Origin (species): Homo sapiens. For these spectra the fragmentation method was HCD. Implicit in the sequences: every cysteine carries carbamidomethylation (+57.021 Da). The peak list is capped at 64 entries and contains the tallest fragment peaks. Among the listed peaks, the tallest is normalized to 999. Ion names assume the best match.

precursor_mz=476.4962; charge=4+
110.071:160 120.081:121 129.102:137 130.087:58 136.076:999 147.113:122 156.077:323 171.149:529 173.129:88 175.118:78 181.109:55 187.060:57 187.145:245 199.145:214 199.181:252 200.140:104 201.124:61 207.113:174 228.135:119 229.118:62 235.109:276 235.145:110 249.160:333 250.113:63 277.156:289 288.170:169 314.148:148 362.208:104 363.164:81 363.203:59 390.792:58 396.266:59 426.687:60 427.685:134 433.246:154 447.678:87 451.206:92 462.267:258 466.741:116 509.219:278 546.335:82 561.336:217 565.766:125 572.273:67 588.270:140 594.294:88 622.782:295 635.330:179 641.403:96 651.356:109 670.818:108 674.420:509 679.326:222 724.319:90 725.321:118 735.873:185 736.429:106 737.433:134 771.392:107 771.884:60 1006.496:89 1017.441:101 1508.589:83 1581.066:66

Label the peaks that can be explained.
ion	m/z
imm(H)	110.071
imm(Y)	136.076
y1	156.077
a2	171.149
b2	199.145
LN-CO internal	200.140
YA-CO internal	207.113
LN internal	228.135
YA internal	235.109
LY-CO internal	249.160
LY internal	277.156
y3	314.148
b3	362.208
y6 2+	363.164
y7 2+	427.685
b4	433.246
y4	451.206
y8 2+	509.219
b5	546.335
y9 2+	565.766
y5	588.270
y10 2+	622.782
b6-H2O	641.403
y11-NH3 2+	670.818
y11 2+	679.326
y6	725.321
y12 2+	735.873
y13 2+	771.392
y8	1017.441

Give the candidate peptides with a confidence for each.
{"VVYALLNLYEHHHSAH": "confident, 99%"}

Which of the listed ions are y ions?
y1, y3, y4, y5, y6, y7, y8, y9, y10, y11, y12 and y13.

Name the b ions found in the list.
b2, b3, b4 and b5.